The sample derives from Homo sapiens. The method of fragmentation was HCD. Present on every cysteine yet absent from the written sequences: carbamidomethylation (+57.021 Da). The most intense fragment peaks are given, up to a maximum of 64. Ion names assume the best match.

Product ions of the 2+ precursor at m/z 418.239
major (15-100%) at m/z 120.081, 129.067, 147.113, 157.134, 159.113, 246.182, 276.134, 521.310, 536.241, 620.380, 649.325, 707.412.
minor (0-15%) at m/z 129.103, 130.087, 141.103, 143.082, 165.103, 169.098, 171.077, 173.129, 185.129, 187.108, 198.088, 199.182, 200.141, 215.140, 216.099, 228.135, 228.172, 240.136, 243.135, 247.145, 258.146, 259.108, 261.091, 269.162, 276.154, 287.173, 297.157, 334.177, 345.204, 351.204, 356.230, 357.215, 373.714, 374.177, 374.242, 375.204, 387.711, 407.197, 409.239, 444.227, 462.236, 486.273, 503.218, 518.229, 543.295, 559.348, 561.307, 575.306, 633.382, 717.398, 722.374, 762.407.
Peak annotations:
m/z 120.081: Imm-F
m/z 129.067: b(2)
m/z 129.103: y(1)-H2O
m/z 130.087: y(1)-NH3
m/z 147.113: y(1)
m/z 159.113: internal-SV-CO
m/z 169.098: internal-SV-H2O
m/z 187.108: internal-SV
m/z 198.088: b(3)-H2O
m/z 200.141: internal-QV-CO
m/z 216.099: b(3)
m/z 228.135: internal-QV
m/z 228.172: y(2)-H2O
m/z 240.136: internal-ASV-H2O
m/z 246.182: y(2)
m/z 247.145: internal-VF
m/z 258.146: internal-ASV
m/z 276.134: internal-FQ
m/z 297.157: b(4)-H2O
m/z 334.177: internal-SVF
m/z 345.204: y(6)-H2O^2+
m/z 356.230: y(3)-H2O
m/z 357.215: y(3)-NH3
m/z 374.242: y(3)
m/z 375.204: internal-VFQ
m/z 444.227: b(5)-H2O
m/z 462.236: b(5)
m/z 521.310: y(4)
m/z 620.380: y(5)
m/z 707.412: y(6)
Possible sequences:
- GASVFQVK (prob. 90%)
Mods: none
Formula: C38H62N10O11
Calculated monoisotopic mass: 834.4600 Da
Intensity explained: 67%
Measured neutral mass: 834.463 Da